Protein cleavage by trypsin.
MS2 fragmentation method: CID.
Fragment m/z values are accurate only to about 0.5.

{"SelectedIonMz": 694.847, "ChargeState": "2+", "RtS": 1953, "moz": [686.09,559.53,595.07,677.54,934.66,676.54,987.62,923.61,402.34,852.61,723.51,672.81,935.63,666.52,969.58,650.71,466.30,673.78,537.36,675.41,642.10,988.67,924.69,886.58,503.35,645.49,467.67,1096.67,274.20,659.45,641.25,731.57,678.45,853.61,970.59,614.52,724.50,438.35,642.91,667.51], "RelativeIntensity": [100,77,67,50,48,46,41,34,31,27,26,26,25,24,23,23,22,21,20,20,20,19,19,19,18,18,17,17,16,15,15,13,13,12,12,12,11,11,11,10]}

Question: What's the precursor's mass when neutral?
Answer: Multiplying (m/z − 1.00728) by 2 gives a neutral mass of 1387.679 Da.

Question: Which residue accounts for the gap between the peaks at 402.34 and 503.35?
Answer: The gap amounts to 101.01; the matching residue is threonine (T) at residue mass 101.05.

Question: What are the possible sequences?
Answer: VTAH[Carbamidomethyl]AEGYTPSAK, probability 0.90

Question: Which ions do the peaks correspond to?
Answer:
* 402.34 = y(4)
* 438.35 = a(4)
* 466.30 = b(4)
* 503.35 = y(5)
* 537.36 = b(5)
* 559.53 = y(10)^2+
* 595.07 = y(11)^2+
* 645.49 = y(12)^2+
* 666.52 = y(6) or b(6)
* 686.09 = parent-H2O^2+
* 723.51 = y(7) or b(7)
* 852.61 = y(8)
* 853.61 = y(8) isotope
* 886.58 = b(8)
* 923.61 = y(9)
* 924.69 = y(9) isotope
* 969.58 = b(9)-H2O
* 970.59 = b(9)-H2O isotope
* 987.62 = b(9)
* 988.67 = b(9) isotope

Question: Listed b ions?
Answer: b4, b5, b8 and b9.

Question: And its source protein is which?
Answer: Adipocyte enhancer-binding protein 1 (AEBP1, Q8IUX7), residues 953 to 965.